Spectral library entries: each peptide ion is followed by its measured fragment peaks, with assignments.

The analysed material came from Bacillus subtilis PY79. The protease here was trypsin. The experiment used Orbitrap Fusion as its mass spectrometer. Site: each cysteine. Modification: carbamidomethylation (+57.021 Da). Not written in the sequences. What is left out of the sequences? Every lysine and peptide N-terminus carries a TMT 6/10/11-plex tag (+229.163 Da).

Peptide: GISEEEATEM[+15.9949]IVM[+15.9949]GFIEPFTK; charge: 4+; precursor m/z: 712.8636
102.055	12	imm. E
110.071	5	?
120.081	62	imm. F
143.118	5	?
201.088	4	int EA
205.065	8	int M[+15.9949]G
217.134	16	int PF-28
230.171	20	whole tag
243.135	5	int IE
244.093	6	?
245.129	6	int PF
247.112	5	int VM[+15.9949]
259.093	6	int EE
259.269	50	?
277.086	5	int EM[+15.9949]
304.134	6	int VM[+15.9949]G
352.134	8	int M[+15.9949]GF
376.277	34	y1
378.134	6	int TEM[+15.9949]
400.277	8	b2
430.251	7	?
477.325	62	y2
487.310	10	b3
529.320	8	?
546.384	12	?
606.384	7	y3-18
616.353	24	b4
617.421	21	?
624.394	39	y3
644.348	23	?
703.438	15	y4-18
717.399	6	a5
721.447	100	y4
731.380	32	?
745.396	37	b5
764.490	22	?
802.453	6	?
812.438	8	?
830.448	24	?
832.469	13	?
846.443	10	a6
850.490	12	y5
874.438	55	b6
901.549	22	?
945.475	47	b7
977.516	6	?
992.503	7	?
1014.633	8	?
1028.513	39	b8-18
1046.523	26	b8
1107.529	8	?
1157.555	40	b9-18
1175.566	27	b9
1258.605	8	b10-64
1286.581	7	?
1304.591	44	b10-18
1322.601	31	b10
1343.695	10	?
1417.683	6	b11-18
1435.685	8	b11
1442.763	8	?
1470.759	5	b12-64
1729.893	4	?
1793.890	5	?
Estimated probability: 99%